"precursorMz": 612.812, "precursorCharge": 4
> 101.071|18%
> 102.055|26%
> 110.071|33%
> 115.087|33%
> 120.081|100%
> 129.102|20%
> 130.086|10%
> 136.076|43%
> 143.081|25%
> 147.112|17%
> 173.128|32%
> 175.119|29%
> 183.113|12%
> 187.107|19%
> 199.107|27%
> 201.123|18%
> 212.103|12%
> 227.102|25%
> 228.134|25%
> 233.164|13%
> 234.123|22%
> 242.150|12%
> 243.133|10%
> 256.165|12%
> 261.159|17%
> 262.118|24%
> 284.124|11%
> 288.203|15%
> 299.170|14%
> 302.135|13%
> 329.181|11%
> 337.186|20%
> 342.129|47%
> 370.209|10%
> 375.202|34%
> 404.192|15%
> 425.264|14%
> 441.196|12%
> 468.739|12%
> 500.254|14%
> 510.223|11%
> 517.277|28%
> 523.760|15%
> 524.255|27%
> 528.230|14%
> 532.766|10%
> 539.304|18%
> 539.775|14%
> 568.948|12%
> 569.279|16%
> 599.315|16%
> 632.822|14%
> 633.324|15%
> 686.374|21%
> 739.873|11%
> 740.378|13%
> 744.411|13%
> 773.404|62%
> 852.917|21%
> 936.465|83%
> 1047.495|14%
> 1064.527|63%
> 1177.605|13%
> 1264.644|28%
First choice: AAINFLNPEDVSIQYSFNHIR (prob. 0.99)
Chemical formula: C111H166N30O33 | Calculated monoisotopic mass: 2447.2234 Da | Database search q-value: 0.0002
Fragment assignments: imm. Q (101.071), imm. E (102.055), imm. H (110.071), a2 (115.087), imm. F (120.081), imm. Y (136.076), b2 (143.081), SI-CO internal (173.128), y1 (175.119), SI-H2O internal (183.113), VS internal (187.107), PE-CO internal (199.107), SI internal (201.123), NP internal (212.103), PE internal (227.102), IN internal (228.134), FL-CO internal (233.164), NF-CO internal (234.123), IQ internal (242.150), b3 (256.165), FL internal (261.159), NF internal (262.118), DVS-H2O internal (284.124), y2 (288.203), AIN internal (299.170), DVS internal (302.135), SIQ internal (329.181), PED internal (342.129), b4 (370.209), INF internal (375.202), y3 (425.264), PEDV internal (441.196), y7^2 (468.739), b5-NH3 (500.254), b5 (517.277), y8-H2O^2 (523.760), y8-NH3^2 (524.255), PEDVS internal (528.230), y8^2 (532.766), y4 (539.304), y14^3 (568.948), y14^3 iso1 (569.279), y10^2 (632.822), y10^2 iso1 (633.324), y5 (686.374), y12^2 (739.873), y12^2 iso1 (740.378), b7 (744.411), y6 (773.404), y14^2 (852.917), y7 (936.465), y8-NH3 (1047.495), y8 (1064.527), y9 (1177.605), y10 (1264.644)

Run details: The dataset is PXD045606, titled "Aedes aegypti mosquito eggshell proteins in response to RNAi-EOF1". Species of origin: Aedes aegypti aegypti. Peptides were produced with trypsin as the protease. Tandem mass spectra were obtained on Q Exactive Plus.